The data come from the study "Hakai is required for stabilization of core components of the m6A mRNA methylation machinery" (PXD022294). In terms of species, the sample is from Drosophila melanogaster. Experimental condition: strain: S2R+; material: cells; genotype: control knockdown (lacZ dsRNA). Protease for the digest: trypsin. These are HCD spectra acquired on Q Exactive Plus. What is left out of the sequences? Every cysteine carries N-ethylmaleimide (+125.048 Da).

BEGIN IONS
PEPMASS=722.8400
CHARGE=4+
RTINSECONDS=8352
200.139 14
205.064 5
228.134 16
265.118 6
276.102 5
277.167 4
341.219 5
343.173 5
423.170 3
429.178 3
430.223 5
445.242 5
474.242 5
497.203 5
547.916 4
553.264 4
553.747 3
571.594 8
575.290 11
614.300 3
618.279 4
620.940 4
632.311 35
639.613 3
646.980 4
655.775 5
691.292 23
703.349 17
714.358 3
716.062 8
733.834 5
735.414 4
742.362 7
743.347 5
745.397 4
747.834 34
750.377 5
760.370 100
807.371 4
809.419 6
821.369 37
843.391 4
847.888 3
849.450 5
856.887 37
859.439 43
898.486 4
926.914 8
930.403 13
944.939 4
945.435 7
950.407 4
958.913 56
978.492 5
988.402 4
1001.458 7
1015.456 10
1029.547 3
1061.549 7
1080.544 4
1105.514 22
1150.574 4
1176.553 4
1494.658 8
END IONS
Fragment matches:
mz,ion
474.242,y4
575.290,y5
632.311,y6
703.349,y7
760.370,y8
859.439,y9
430.223,y9++
1029.547,y11
988.402,b9
655.775,b12++
691.292,b13++
1494.658,b14
747.834,b14++
821.369,b15++
547.916,b15+++
856.887,b16++
571.594,b16+++
930.403,b17++
958.913,b18++
639.613,b18+++
1015.456,b19++
343.173,y3-NH3
614.300,y6-H2O
742.362,y8-H2O
743.347,y8-NH3
847.888,b16-H2O++
950.407,b18-NH3++
205.064,internal M[Oxidation]G
228.134,internal VGA
276.102,internal AM[Oxidation]G
341.219,internal LVGA
423.170,internal FAM[Oxidation]G
Best candidate: FSHDSDAEVAHNAIFAM[Oxidation]GLVGAGTNNAR
Probability correct: 0.99
Alternatives: n/a
PTMs: oxidation on M17 | Chemical formula: C122H186N38O42S | Monoisotopic mass: 2887.3308 Da | Mass error: +0.0 ppm | Backbone bonds with an ion: 14 of 27 | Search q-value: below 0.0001 | Source protein: 26S proteasome non-ATPase regulatory subunit 2 (Rpn1, Q9VW54) | Position in protein: 724-751 | Species: Drosophila melanogaster